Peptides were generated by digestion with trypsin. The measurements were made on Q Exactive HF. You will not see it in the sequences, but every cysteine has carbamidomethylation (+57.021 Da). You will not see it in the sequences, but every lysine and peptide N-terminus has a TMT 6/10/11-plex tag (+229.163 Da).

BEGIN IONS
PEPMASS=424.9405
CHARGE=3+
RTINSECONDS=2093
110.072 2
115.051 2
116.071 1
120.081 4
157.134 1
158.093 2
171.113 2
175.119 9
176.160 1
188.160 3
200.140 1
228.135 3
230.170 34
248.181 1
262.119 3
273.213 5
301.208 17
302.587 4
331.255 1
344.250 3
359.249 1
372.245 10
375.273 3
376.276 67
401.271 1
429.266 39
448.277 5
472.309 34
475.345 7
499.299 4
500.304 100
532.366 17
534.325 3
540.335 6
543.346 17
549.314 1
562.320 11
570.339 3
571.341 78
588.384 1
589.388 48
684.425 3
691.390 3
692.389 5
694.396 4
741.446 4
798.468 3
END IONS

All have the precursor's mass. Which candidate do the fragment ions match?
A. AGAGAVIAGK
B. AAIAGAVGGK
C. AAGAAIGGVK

C - AAGAAIGGVK. Matched b and y fragment ions: 3 for A, 5 for B and 12 for C.

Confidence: 99%
Peaks accounted for:
m/z 500.304: b4
m/z 571.341: b5
m/z 376.276: y1
m/z 589.388: y4
m/z 429.266: b3
m/z 230.170: intact tag
m/z 472.309: a4
m/z 301.208: b1
m/z 532.366: y3
m/z 543.346: a5
m/z 372.245: b2
m/z 475.345: y2
m/z 273.213: a1
m/z 741.446: b7
m/z 344.250: a2
m/z 798.468: b8
m/z 228.135: internal IGG
m/z 684.425: b6
m/z 115.051: internal GG
m/z 171.113: internal IG
m/z 401.271: a3
m/z 359.249: y1-17